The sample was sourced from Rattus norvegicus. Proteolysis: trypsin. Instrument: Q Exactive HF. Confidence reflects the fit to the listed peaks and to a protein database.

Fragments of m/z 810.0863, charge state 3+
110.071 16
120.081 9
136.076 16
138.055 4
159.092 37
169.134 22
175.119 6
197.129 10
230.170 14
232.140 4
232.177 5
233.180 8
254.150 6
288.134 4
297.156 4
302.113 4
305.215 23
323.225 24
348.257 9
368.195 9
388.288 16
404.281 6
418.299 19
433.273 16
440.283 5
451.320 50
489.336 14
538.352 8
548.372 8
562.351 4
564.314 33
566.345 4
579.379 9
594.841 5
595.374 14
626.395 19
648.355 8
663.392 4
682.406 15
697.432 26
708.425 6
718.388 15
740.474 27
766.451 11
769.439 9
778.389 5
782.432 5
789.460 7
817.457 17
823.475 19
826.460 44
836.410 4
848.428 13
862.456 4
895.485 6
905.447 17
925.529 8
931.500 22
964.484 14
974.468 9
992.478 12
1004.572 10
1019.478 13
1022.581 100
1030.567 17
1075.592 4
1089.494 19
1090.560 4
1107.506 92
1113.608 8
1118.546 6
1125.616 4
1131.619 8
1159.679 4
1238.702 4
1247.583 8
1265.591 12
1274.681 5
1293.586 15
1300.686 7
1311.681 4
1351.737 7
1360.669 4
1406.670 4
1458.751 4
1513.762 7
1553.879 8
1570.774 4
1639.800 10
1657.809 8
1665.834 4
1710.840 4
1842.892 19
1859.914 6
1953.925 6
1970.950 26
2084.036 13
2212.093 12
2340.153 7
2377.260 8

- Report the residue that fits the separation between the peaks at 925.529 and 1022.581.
  The observed gap, 97.052, agrees with the residue mass of proline (P), 97.053.

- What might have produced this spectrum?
  [TMTpro]-LAHAC[Trioxidation]GSDWIPVGSSGSK[TMTpro] (prob. 0.90)

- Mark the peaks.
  {"110.071": "immonium H", "159.092": "immonium W", "169.134": "internal PV-28", "197.129": "internal PV", "254.150": "internal PVG", "302.113": "internal DW", "305.215": "whole tag", "418.299": "b1", "451.320": "y1", "489.336": "b2", "538.352": "y2", "595.374": "y3", "626.395": "b3", "682.406": "y4", "697.432": "b4", "769.439": "y5", "826.460": "y6", "848.428": "b5", "905.447": "b6", "925.529": "y7", "964.484": "a7", "974.468": "b7-18", "992.478": "b7", "1004.572": "y8-18", "1022.581": "y8", "1089.494": "b8-18", "1107.506": "b8", "1265.591": "a9", "1293.586": "b9", "1406.670": "b10"}